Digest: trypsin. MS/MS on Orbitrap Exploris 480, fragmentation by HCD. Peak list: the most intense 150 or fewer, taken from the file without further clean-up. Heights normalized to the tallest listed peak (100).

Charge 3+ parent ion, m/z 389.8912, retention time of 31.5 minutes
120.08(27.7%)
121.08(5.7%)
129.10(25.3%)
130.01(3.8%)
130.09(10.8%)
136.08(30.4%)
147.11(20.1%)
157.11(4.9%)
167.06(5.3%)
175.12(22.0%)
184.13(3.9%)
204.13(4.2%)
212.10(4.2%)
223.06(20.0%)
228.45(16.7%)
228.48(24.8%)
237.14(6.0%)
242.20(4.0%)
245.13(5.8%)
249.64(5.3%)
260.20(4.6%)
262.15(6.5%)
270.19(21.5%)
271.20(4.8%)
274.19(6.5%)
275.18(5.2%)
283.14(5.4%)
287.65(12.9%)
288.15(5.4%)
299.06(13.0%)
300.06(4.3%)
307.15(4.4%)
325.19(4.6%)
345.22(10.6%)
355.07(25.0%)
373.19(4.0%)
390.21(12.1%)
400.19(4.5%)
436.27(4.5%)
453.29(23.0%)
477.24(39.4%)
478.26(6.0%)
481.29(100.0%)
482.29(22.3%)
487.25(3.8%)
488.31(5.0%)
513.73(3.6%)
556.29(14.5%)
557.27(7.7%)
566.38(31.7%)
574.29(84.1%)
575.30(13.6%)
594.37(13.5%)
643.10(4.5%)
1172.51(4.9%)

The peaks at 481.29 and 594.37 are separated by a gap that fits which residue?
Peak-to-peak difference 113.08; matches leucine or isoleucine (L/I), residue mass 113.08.

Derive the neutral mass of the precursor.
The m/z less the proton mass (1.00728), all multiplied by 3, is 1166.652 Da.

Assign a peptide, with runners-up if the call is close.
RLPNLPSQSR
Match probability: 99%

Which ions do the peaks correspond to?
[(157.11, "y1-H2O"), (175.12, "y1"), (184.13, "b3++"), (212.10, "int PN"), (242.20, "a2"), (245.13, "y2-NH3"), (262.15, "y2"), (270.19, "b2"), (271.20, "b2 13C"), (287.65, "y5++"), (288.15, "y5++ 13C"), (325.19, "int LPN"), (373.19, "y3-NH3"), (453.29, "a4"), (477.24, "y4"), (481.29, "b4"), (482.29, "b4 13C"), (556.29, "y5-H2O"), (557.27, "y5-NH3"), (566.38, "a5"), (574.29, "y5"), (575.30, "y5 13C"), (594.37, "b5")]

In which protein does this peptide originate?
Zinc finger protein 638 (ZNF638, Q14966), residues 185 to 194.